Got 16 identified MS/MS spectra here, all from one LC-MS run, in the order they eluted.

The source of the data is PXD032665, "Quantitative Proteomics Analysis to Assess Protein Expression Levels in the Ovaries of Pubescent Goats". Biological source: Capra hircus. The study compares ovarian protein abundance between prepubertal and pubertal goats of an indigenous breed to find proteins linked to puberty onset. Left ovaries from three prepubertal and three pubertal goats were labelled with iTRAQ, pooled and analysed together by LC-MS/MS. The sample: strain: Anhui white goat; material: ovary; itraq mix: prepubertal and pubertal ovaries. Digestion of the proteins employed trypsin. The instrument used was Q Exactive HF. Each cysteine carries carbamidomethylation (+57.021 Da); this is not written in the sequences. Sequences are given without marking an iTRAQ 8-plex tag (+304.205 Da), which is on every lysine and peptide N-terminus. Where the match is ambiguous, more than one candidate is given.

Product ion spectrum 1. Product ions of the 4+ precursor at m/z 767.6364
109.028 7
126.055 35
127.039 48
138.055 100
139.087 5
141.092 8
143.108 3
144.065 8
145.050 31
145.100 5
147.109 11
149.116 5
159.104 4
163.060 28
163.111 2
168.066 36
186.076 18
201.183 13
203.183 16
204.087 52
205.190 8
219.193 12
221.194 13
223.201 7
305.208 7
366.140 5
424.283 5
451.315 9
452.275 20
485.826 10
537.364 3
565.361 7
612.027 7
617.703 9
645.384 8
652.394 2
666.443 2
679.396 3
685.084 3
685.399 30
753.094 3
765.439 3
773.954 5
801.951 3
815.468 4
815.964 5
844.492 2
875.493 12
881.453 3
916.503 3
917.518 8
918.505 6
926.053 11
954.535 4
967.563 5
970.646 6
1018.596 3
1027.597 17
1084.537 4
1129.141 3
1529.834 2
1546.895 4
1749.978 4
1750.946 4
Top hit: FLSN[+1216.4229]DSKK, highly likely, 90%
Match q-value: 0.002
Organism: Capra hircus
Stretches of unproven order: N4-D5, S6-K7
Assignments: 138.055 = oxonium HexNAc fragment; 144.065 = oxonium HexNAc fragment; 168.066 = oxonium HexNAc-2H2O; 186.076 = oxonium HexNAc-H2O; 204.087 = oxonium HexNAc; 305.208 = cleaved tag; 366.140 = oxonium HexHexNAc; 424.283 = a1; 451.315 = y1; 452.275 = b1; 485.826 = y3^2+; 537.364 = a2; 565.361 = b2; 617.703 = Y0^3+; 652.394 = b3; 685.399 = Y1^3+; 753.094 = Y2^3+; 881.453 = b5; 926.053 = Y0^2+; 970.646 = y3; 1027.597 = Y1^2+; 1129.141 = Y2^2+

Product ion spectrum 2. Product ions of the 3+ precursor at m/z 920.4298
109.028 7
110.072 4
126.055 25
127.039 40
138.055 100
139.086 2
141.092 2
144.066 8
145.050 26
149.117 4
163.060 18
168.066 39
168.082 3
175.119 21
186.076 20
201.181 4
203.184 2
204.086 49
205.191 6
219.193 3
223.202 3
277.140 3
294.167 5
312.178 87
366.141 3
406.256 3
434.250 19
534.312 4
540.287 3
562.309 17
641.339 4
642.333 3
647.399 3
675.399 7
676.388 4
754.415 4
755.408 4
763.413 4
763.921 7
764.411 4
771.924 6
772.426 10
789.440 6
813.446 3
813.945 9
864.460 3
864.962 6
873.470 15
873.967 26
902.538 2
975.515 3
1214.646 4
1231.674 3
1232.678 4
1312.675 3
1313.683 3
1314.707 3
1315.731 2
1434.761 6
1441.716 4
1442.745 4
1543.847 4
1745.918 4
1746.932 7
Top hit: EQIN[+1216.4229]ITLDHR, highly likely, 90%
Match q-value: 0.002
Organism: Capra hircus
Stretches of unproven order: L7-D8
Assignments: 110.072 = imm(H); 138.055 = oxonium HexNAc fragment; 144.066 = oxonium HexNAc fragment; 168.066 = oxonium HexNAc-2H2O; 175.119 = y1; 186.076 = oxonium HexNAc-H2O; 204.086 = oxonium HexNAc; 294.167 = y2-18; 312.178 = y2; 366.141 = oxonium HexHexNAc; 406.256 = a1; 434.250 = b1; 534.312 = a2; 540.287 = y4; 562.309 = b2; 641.339 = y5; 647.399 = a3; 675.399 = b3; 754.415 = y6; 771.924 = Y0^2+; 772.426 = b4-17; 789.440 = b4; 873.470 = Y1^2+; 873.967 = Y1^2+ 13C; 902.538 = b5; 1214.646 = b8-17; 1231.674 = b8; 1232.678 = b8 13C; 1745.918 = Y1; 1746.932 = Y1 13C

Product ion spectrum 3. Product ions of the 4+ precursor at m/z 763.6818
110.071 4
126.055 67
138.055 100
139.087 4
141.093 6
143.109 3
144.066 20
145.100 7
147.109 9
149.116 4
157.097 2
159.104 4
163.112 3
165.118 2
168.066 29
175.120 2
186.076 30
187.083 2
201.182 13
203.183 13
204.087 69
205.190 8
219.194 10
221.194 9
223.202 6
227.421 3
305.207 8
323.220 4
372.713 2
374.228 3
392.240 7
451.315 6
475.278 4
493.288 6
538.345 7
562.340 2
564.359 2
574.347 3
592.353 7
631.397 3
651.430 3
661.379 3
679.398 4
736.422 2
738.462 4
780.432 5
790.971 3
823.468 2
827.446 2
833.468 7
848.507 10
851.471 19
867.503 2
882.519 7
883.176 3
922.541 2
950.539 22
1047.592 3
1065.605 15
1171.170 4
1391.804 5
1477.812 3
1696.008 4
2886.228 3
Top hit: STVSTAVPTKPTESISK, carrying O-linked sugar of composition HexNAc2 (+406.159 Da) at an undetermined site, highly likely, 90%
Assignments: 138.055 = oxonium HexNAc fragment; 144.066 = oxonium HexNAc fragment; 168.066 = oxonium HexNAc-2H2O; 186.076 = oxonium HexNAc-H2O; 204.087 = oxonium HexNAc; 392.240 = b1; 451.315 = y1; 475.278 = b2-18; 493.288 = b2; 538.345 = y2; 564.359 = a3; 574.347 = b3-18; 592.353 = b3; 651.430 = y3; 661.379 = b4-18; 679.398 = b4; 738.462 = y4; 780.432 = b5; 790.971 = b10^2+; 833.468 = b6-18; 848.507 = y10^2+; 851.471 = b6; 867.503 = y5; 882.519 = Y0^3+; 922.541 = a7; 950.539 = b7; 1047.592 = b8; 1065.605 = y7; 1696.008 = y10

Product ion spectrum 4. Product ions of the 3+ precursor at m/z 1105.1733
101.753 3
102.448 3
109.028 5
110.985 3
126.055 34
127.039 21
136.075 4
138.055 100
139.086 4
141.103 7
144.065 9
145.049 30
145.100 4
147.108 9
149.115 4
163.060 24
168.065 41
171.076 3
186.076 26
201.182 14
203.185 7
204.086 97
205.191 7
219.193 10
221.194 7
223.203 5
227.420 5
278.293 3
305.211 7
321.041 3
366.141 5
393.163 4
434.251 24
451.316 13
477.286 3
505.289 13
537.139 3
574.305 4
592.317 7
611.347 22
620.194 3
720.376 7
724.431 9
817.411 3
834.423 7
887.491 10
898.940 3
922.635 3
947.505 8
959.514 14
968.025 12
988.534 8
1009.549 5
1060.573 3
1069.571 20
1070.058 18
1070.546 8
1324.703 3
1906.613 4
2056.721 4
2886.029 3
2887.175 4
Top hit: EASQN[+1378.4757]ITYICK, highly likely, 90%
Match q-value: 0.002
Stretches of unproven order: none
Assignments: 136.075 = imm(Y); 138.055 = oxonium HexNAc fragment; 144.065 = oxonium HexNAc fragment; 168.065 = oxonium HexNAc-2H2O; 186.076 = oxonium HexNAc-H2O; 204.086 = oxonium HexNAc; 305.211 = cleaved tag; 366.141 = oxonium HexHexNAc; 434.251 = b1; 451.316 = y1; 505.289 = b2; 574.305 = b3-18; 592.317 = b3; 611.347 = y2; 720.376 = b4; 724.431 = y3; 834.423 = b5; 887.491 = y4; 947.505 = b6; 968.025 = Y0^2+; 988.534 = y5; 1069.571 = Y1^2+; 1324.703 = b9

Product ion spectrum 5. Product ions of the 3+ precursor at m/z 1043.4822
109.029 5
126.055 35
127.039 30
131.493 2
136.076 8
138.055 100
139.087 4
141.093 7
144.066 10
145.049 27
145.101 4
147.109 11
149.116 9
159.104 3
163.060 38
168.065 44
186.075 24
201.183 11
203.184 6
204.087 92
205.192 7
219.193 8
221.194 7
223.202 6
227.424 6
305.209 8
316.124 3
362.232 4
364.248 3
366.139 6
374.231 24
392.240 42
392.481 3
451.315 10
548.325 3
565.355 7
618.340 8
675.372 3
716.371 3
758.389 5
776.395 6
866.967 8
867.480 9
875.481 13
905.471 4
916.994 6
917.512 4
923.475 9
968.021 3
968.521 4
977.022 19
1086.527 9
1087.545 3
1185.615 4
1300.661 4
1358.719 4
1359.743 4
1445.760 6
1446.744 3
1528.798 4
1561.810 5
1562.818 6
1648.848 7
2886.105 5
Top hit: SPEGTFYVN[+1378.4757]K, highly likely, 90%
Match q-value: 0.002
Organism: Capra hircus
Stretches of unproven order: P2-E3
Assignments: 136.076 = imm(Y); 138.055 = oxonium HexNAc fragment; 144.066 = oxonium HexNAc fragment; 168.065 = oxonium HexNAc-2H2O; 186.075 = oxonium HexNAc-H2O; 204.087 = oxonium HexNAc; 305.209 = cleaved tag; 364.248 = a1; 366.139 = oxonium HexHexNAc; 392.240 = b1; 451.315 = y1; 548.325 = y2-17; 565.355 = y2; 618.340 = b3; 675.372 = b4; 758.389 = b5-18; 776.395 = b5; 875.481 = Y0^2+; 905.471 = b6-18; 923.475 = b6; 977.022 = Y1^2+; 1086.527 = b7; 1185.615 = b8; 1358.719 = y9

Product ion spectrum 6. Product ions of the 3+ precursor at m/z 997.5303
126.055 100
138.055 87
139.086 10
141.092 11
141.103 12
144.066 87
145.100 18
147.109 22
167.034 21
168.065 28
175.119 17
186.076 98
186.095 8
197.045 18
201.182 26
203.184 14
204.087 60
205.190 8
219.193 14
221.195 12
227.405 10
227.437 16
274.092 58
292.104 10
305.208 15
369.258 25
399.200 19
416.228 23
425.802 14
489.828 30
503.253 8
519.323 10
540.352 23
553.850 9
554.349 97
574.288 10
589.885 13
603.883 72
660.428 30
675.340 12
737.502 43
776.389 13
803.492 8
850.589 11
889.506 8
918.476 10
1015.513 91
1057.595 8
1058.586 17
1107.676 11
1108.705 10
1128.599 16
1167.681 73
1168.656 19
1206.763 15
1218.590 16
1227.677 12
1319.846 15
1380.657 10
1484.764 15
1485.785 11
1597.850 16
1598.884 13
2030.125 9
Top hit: KIQEVLPAATTASPGSR plus O-linked sugar of composition HexNAc1Hex1NeuAc1 (+656.228 Da), site not determined, highly likely, 90%
Assignments: 138.055 = oxonium HexNAc fragment; 144.066 = oxonium HexNAc fragment; 168.065 = oxonium HexNAc-2H2O; 175.119 = y1; 186.076 = oxonium HexNAc-H2O; 204.087 = oxonium HexNAc; 274.092 = oxonium NeuAc-H2O; 292.104 = oxonium NeuAc; 369.258 = b1^2+; 399.200 = y4-17; 416.228 = y4; 425.802 = b2^2+; 489.828 = b3^2+; 503.253 = y5; 554.349 = b4^2+; 574.288 = y6; 603.883 = b5^2+; 660.428 = b6^2+; 675.340 = y7; 737.502 = b1; 776.389 = y8; 850.589 = b2; 918.476 = y10; 1015.513 = y11; 1128.599 = y12; 1167.681 = Y0^2+; 1206.763 = b5; 1227.677 = y13; 1319.846 = b6; 1484.764 = y15; 1597.850 = y16

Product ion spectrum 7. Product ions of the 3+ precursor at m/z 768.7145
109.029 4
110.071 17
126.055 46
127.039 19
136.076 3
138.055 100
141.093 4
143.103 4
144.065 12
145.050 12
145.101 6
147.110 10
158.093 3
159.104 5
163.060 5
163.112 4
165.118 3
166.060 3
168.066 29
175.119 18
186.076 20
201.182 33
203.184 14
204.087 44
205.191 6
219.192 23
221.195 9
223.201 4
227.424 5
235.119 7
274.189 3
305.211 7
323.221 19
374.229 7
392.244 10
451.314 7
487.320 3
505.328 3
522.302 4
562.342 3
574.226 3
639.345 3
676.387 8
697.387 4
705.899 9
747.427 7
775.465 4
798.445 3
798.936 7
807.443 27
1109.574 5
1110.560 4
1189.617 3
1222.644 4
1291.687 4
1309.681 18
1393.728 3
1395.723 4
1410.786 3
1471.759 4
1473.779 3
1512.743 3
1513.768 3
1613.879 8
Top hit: SLGNVN[+892.3172]FTVR via the M+1 peak, highly likely, 90%
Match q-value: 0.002
Organism: Capra hircus
Stretches of unproven order: F7-T8
Assignments: 138.055 = oxonium HexNAc fragment; 144.065 = oxonium HexNAc fragment; 158.093 = y1-17; 168.066 = oxonium HexNAc-2H2O; 175.119 = y1; 186.076 = oxonium HexNAc-H2O; 204.087 = oxonium HexNAc; 274.189 = y2; 305.211 = cleaved tag; 392.244 = b1; 487.320 = b2-18; 505.328 = b2; 522.302 = y4; 562.342 = b3; 676.387 = b4; 705.899 = Y0^2+; 775.465 = b5; 807.443 = Y1^2+; 1410.786 = Y0; 1613.879 = Y1

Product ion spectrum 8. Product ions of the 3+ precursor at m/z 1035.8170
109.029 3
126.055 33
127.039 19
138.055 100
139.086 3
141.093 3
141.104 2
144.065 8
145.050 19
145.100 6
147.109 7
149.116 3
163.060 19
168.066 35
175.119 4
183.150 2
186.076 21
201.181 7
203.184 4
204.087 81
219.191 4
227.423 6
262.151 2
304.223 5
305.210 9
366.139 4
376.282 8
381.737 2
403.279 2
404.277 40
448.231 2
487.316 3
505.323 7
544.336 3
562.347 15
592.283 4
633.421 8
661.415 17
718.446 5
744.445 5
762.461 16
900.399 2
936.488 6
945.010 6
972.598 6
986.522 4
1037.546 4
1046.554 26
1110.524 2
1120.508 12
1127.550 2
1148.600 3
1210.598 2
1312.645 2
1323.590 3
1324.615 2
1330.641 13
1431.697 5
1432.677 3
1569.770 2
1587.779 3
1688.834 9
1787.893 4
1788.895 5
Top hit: VTGVTPLPNN[+1216.4229]GSWSR, highly likely, 90%
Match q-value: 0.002
Stretches of unproven order: P6-L7, P8-N10, G11-S12
Assignments: 138.055 = oxonium HexNAc fragment; 144.065 = oxonium HexNAc fragment; 168.066 = oxonium HexNAc-2H2O; 175.119 = y1; 186.076 = oxonium HexNAc-H2O; 204.087 = oxonium HexNAc; 262.151 = y2; 305.210 = cleaved tag; 366.139 = oxonium HexHexNAc; 376.282 = a1; 404.277 = b1; 448.231 = y3; 487.316 = b2-18; 505.323 = b2; 544.336 = b3-18; 562.347 = b3; 592.283 = y5; 633.421 = a4; 661.415 = b4; 744.445 = b5-18; 762.461 = b5; 900.399 = y8-17; 945.010 = Y0^2+; 972.598 = b7; 1046.554 = Y1^2+; 1110.524 = y10-17; 1127.550 = y10; 1210.598 = y11-18

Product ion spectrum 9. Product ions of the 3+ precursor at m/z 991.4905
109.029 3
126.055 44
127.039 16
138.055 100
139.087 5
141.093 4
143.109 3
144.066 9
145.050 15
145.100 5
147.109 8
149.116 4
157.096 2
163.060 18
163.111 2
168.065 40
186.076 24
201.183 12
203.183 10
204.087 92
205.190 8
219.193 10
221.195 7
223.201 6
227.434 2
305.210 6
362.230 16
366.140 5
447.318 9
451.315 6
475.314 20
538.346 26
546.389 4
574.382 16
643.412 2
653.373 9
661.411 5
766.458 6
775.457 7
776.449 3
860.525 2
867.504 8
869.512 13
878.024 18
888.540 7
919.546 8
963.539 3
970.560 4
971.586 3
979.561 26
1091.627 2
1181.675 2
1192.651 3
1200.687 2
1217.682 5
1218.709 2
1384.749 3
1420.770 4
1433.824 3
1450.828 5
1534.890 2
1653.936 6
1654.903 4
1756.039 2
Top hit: GLVSN[+1216.4229]LTLDSK via the M+1 peak, highly likely, 90%
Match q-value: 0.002
Stretches of unproven order: none
Assignments: 138.055 = oxonium HexNAc fragment; 144.066 = oxonium HexNAc fragment; 168.065 = oxonium HexNAc-2H2O; 186.076 = oxonium HexNAc-H2O; 204.087 = oxonium HexNAc; 305.210 = cleaved tag; 362.230 = b1; 366.140 = oxonium HexHexNAc; 447.318 = a2; 451.315 = y1; 475.314 = b2; 538.346 = y2; 546.389 = a3; 574.382 = b3; 653.373 = y3; 661.411 = b4; 766.458 = y4; 775.457 = b5; 867.504 = y5; 878.024 = Y0^2+; 888.540 = b6; 971.586 = b7-18; 979.561 = Y1^2+

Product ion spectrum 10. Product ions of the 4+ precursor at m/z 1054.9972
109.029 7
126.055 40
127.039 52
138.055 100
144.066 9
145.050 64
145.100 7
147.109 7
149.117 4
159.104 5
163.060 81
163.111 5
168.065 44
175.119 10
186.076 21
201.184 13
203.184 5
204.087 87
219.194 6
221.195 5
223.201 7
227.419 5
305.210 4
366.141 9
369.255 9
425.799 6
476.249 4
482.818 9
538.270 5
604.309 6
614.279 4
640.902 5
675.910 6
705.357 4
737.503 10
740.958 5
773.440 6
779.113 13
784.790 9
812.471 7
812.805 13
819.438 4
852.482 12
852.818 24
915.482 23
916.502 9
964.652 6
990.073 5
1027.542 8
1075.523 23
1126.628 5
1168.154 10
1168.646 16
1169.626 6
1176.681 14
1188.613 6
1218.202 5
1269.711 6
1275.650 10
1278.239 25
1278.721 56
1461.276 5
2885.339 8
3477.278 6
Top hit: KLN[+1864.6342]ISICPLTQTAER, highly likely, 90%
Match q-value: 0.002
Stretches of unproven order: P8-L9, T12-E14
Assignments: 138.055 = oxonium HexNAc fragment; 144.066 = oxonium HexNAc fragment; 168.065 = oxonium HexNAc-2H2O; 175.119 = y1; 186.076 = oxonium HexNAc-H2O; 204.087 = oxonium HexNAc; 366.141 = oxonium HexHexNAc; 369.255 = b1^2+; 425.799 = b2^2+; 476.249 = y4; 482.818 = b3^2+; 538.270 = y9^2+; 604.309 = y5; 705.357 = y6; 737.503 = b1; 784.790 = Y0^3+; 852.482 = Y1^3+; 852.818 = Y1^3+ 13C; 915.482 = y8; 964.652 = b3; 1075.523 = y9; 1176.681 = Y0^2+; 1188.613 = y10; 1275.650 = y11; 1278.239 = Y1^2+

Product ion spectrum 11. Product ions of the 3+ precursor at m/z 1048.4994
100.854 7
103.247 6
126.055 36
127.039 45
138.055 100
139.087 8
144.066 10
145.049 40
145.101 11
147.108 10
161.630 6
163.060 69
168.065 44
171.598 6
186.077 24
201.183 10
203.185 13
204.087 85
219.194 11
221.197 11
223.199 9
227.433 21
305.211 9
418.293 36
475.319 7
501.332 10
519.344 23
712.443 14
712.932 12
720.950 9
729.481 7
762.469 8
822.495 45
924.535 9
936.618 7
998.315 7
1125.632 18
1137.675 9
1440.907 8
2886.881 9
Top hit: LTPLFN[+1702.5813]K, highly likely, 90%
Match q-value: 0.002
Organism: Capra hircus
Stretches of unproven order: P3-L4, F5-K7
Assignments: 138.055 = oxonium HexNAc fragment; 144.066 = oxonium HexNAc fragment; 168.065 = oxonium HexNAc-2H2O; 186.077 = oxonium HexNAc-H2O; 204.087 = oxonium HexNAc; 305.211 = cleaved tag; 418.293 = b1; 501.332 = b2-18; 519.344 = b2; 712.443 = y3; 720.950 = Y0^2+; 729.481 = b4; 822.495 = Y1^2+; 1440.907 = Y0

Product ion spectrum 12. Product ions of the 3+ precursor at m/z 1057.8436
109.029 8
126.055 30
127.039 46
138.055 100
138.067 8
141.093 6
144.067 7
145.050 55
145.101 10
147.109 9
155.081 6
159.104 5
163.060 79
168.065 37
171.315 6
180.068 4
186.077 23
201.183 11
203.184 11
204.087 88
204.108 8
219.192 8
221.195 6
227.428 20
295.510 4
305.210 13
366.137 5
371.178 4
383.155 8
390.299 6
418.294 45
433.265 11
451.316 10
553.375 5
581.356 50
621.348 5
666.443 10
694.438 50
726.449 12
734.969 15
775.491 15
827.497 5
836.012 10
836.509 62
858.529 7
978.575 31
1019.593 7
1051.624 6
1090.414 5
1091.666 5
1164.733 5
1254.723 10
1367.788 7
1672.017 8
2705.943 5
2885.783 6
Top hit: IYIPLN[+1702.5813]K, highly likely, 90%
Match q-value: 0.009
Stretches of unproven order: P4-N6
Assignments: 138.055 = oxonium HexNAc fragment; 144.067 = oxonium HexNAc fragment; 168.065 = oxonium HexNAc-2H2O; 186.077 = oxonium HexNAc-H2O; 204.087 = oxonium HexNAc; 305.210 = cleaved tag; 366.137 = oxonium HexHexNAc; 390.299 = a1; 418.294 = b1; 451.316 = y1; 581.356 = b2; 666.443 = a3; 694.438 = b3; 734.969 = Y0^2+; 775.491 = y4; 836.509 = Y1^2+; 1672.017 = Y1

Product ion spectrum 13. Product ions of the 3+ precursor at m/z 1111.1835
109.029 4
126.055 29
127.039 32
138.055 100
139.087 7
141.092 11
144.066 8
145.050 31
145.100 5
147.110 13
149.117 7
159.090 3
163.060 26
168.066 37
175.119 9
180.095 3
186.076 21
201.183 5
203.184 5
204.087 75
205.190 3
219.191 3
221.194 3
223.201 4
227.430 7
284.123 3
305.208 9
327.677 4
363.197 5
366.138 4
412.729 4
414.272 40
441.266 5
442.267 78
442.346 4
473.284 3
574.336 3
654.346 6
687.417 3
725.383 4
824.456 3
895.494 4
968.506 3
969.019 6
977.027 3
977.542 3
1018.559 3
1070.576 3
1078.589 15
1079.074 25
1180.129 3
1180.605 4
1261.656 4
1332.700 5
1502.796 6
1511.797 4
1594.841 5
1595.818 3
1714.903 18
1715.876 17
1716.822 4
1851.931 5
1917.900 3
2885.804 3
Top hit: HPDAVAWAN[+1378.4757]LTNAIR, highly likely, 90%
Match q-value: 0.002
Stretches of unproven order: P2-D3, W7-N9, A13-I14
Assignments: 138.055 = oxonium HexNAc fragment; 144.066 = oxonium HexNAc fragment; 159.090 = imm(W); 168.066 = oxonium HexNAc-2H2O; 175.119 = y1; 186.076 = oxonium HexNAc-H2O; 204.087 = oxonium HexNAc; 284.123 = int(PDA); 327.677 = b3^2+; 363.197 = b4^2+; 366.138 = oxonium HexHexNAc; 412.729 = b5^2+; 414.272 = a1; 442.267 = b1; 473.284 = y4; 574.336 = y5; 654.346 = b3; 687.417 = y6; 725.383 = b4; 824.456 = b5; 895.494 = b6; 977.027 = Y0^2+; 1078.589 = Y1^2+; 1180.129 = Y2^2+; 1511.797 = y14; 1594.841 = b12

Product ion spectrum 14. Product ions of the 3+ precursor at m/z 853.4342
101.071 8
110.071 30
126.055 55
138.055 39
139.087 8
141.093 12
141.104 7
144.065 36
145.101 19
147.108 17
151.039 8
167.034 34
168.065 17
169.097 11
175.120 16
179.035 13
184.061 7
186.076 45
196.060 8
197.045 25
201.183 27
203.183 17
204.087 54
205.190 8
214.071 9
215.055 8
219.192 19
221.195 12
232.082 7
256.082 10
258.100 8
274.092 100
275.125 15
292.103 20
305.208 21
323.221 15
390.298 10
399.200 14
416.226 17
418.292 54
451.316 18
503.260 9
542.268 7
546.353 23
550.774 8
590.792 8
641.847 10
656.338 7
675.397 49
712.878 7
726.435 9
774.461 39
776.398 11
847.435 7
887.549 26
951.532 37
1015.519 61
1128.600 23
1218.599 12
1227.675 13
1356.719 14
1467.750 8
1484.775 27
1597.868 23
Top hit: IQEVLPAATTASPGSR with O-linked sugar of composition HexNAc1Hex1NeuAc1 (+656.228 Da); the site is not settled, highly likely, 90%
Assignments: 101.071 = imm(Q); 138.055 = oxonium HexNAc fragment; 141.104 = int(PA-28); 144.065 = oxonium HexNAc fragment; 168.065 = oxonium HexNAc-2H2O; 169.097 = int(PA); 175.120 = y1; 186.076 = oxonium HexNAc-H2O; 204.087 = oxonium HexNAc; 274.092 = oxonium NeuAc-H2O; 292.103 = oxonium NeuAc; 390.298 = a1; 399.200 = y4-17; 416.226 = y4; 418.292 = b1; 503.260 = y5; 546.353 = b2; 675.397 = b3; 774.461 = b4; 776.398 = y8; 847.435 = y9; 887.549 = b5; 951.532 = Y0^2+; 1015.519 = y11; 1128.600 = y12; 1227.675 = y13; 1356.719 = y14; 1467.750 = y15-17; 1484.775 = y15

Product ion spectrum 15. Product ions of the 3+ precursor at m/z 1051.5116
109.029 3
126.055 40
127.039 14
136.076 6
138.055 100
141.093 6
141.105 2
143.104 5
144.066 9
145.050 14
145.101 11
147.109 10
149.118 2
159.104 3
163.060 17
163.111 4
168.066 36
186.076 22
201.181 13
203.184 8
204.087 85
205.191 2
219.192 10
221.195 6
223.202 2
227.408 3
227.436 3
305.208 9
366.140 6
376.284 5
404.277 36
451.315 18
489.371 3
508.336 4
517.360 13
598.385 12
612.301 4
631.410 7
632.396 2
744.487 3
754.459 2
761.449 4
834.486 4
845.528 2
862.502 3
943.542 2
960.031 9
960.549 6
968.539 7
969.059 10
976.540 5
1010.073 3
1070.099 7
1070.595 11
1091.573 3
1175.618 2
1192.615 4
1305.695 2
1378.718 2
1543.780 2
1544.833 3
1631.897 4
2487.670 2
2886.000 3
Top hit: VLN[+1216.4229]LTDNTYFK, highly likely, 90%
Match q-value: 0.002
Stretches of unproven order: none
Assignments: 136.076 = imm(Y); 138.055 = oxonium HexNAc fragment; 144.066 = oxonium HexNAc fragment; 168.066 = oxonium HexNAc-2H2O; 186.076 = oxonium HexNAc-H2O; 204.087 = oxonium HexNAc; 366.140 = oxonium HexHexNAc; 376.284 = a1; 404.277 = b1; 451.315 = y1; 489.371 = a2; 517.360 = b2; 598.385 = y2; 631.410 = b3; 744.487 = b4; 761.449 = y3; 845.528 = b5; 862.502 = y4; 943.542 = b6-17; 960.549 = b6; 968.539 = Y0^2+; 976.540 = y5; 1070.099 = Y1^2+; 1070.595 = Y1^2+ 13C; 1091.573 = y6; 1192.615 = y7; 1305.695 = y8

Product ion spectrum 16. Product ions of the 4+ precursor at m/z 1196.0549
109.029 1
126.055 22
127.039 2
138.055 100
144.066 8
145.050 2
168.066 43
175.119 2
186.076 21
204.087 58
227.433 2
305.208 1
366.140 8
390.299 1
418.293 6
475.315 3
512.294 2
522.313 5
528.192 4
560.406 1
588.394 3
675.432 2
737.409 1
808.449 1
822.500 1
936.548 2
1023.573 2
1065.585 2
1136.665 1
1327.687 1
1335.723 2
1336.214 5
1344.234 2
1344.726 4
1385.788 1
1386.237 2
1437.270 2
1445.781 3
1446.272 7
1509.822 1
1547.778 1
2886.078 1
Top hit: LGLSFNSISAVDNGSLANTPHLR with an N-glycan of about 2093 Da, composition not settled, taking the precursor as the M+1 isotope peak, highly likely, 90%
Assignments: 138.055 = oxonium HexNAc fragment; 144.066 = oxonium HexNAc fragment; 168.066 = oxonium HexNAc-2H2O; 175.119 = y1; 186.076 = oxonium HexNAc-H2O; 204.087 = oxonium HexNAc; 366.140 = oxonium HexHexNAc; 390.299 = a1; 418.293 = b1; 475.315 = b2; 522.313 = y4; 528.192 = oxonium Hex2HexNAc; 560.406 = a3; 588.394 = b3; 675.432 = b4; 737.409 = y6; 808.449 = y7; 822.500 = b5; 936.548 = b6; 1023.573 = b7; 1065.585 = y10; 1136.665 = b8; 1344.234 = Y0^2+; 1344.726 = Y0^2+ 13C; 1445.781 = Y1^2+; 1446.272 = Y1^2+ 13C